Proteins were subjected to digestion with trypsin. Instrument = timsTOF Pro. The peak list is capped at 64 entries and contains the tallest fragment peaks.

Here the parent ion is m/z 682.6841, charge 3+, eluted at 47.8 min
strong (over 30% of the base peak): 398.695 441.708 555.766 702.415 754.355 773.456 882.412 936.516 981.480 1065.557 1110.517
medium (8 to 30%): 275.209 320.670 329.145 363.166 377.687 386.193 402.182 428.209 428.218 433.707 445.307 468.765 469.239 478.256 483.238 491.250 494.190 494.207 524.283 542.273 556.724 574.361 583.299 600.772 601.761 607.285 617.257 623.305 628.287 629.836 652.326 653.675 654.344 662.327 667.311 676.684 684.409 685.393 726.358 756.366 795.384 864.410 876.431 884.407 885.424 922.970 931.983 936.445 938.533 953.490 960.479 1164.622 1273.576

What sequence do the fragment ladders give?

The uncharged mass of the precursor at m/z 682.6841 (3+) is 2045.030 Da.

y series, reading in from the C-terminus, initial value water plus a proton (19.018):
y2 275.209: +256.191 = a mass that would fit K + K
y4 445.307: +170.098 = a gap consistent with A + V, or G + L/I
y5 574.361: +129.054 = E
y6 702.415: +128.054 = Q
y7 773.456: +71.041 = A
y8 936.516: +163.060 = Y
y9 1065.557: +129.041 = E
y10 1164.622: +99.065 = V
Delta (MH+ - last y): 881.42 = unidentified residues

b series read N-terminus first; origin at a proton (1.007):
b? 494.207: +493.200 = unidentified residues
b? 607.285: +113.078 = L/I
b? 754.355: +147.070 = F
b? 882.412: +128.057 = Q
b? 981.480: +99.068 = V
b? 1110.517: +129.037 = E
b? 1273.576: +163.059 = Y

From these steps alone: <493.200>LFQVEYAQE<170.098><256.191>. L is written for L/I.

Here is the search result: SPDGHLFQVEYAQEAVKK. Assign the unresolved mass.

493.200: SPDGH, 493.192 by calculation
170.098: AV, 170.106 by calculation
256.191: KK, 256.190 by calculation
Whole peptide: calculated 2045.022 Da, measured 2045.030.

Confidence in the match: secure
Peaks accounted for: y2 = 275.209; int(AQE) = 329.145; int(YAQ) = 363.166; b7++ = 377.687; b8++ = 441.708; y4 = 445.307; y8++ = 468.765; b9++ = 491.250; b5 = 494.207; y9-H2O++ = 524.283; b10++ = 555.766; y5 = 574.361; b6 = 607.285; b11-H2O++ = 628.287; y17+++ = 653.675; precursor-H2O+++ = 676.684; y6-H2O = 684.409; y6-NH3 = 685.393; y6 = 702.415; a7 = 726.358; b7 = 754.355; y7 = 773.456; b8-H2O = 864.410; b8 = 882.412; y16-NH3++ = 922.970; y8 = 936.516; a9 = 953.490; b9 = 981.480; y9 = 1065.557; b10 = 1110.517; y10 = 1164.622; b11 = 1273.576